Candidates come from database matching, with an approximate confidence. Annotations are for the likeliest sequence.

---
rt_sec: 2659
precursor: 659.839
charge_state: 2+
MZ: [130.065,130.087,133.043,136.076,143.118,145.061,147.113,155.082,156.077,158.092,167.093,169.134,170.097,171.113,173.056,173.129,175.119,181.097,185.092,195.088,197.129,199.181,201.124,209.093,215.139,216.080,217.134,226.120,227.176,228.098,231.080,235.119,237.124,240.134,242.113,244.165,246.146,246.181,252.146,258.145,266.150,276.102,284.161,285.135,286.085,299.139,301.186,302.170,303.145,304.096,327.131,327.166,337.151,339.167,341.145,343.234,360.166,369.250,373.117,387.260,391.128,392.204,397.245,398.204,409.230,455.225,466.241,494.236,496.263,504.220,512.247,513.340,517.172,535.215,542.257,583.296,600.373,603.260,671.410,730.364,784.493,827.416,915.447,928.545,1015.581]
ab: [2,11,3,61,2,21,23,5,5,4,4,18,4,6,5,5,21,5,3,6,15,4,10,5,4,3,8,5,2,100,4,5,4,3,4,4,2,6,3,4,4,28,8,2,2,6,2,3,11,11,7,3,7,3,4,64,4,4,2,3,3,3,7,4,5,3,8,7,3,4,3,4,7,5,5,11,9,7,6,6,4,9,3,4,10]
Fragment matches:
| m/z | ion |
|---|---|
| 147.113 | y1 |
| 246.181 | y2 |
| 343.234 | y3 |
| 513.340 | y5 |
| 600.373 | y6 |
| 671.410 | y7 |
| 784.493 | y8 |
| 928.545 | y10 |
| 1015.581 | y11 |
| 173.056 | b1 |
| 304.096 | b2 |
| 391.128 | b3 |
| 130.087 | y1-NH3 |
| 286.085 | b2-H2O |
| 373.117 | b3-H2O |
| 517.172 | b5-H2O |
| 145.061 | a1 |
| 276.102 | a2 |
| 240.134 | GSL-H2O internal |
| 258.145 | GSL internal |
Peptide call: [Carbamidomethyl]-DMSGSLASGIPVK
Probability: 85%
Mods: carbamidomethylation on the N-terminus
Calculated mass: 1317.6599 Da
Explained intensity: 31%
Protein match: C4a anaphylatoxin (LOC100059239, A0A9L0R7H5)
Location: 392-404
Residues the ladder does not order: G4-S5, G9-I10

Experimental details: The biological source of the sample is Equus caballus. Sample conditions: material: synovial fluid; health: healthy; collection: post mortem, abattoir; extract: ProteoMiner low-abundance protein enrichment, on-bead tryptic digest. Proteolysis was carried out with trypsin. The spectra were recorded on Q Exactive.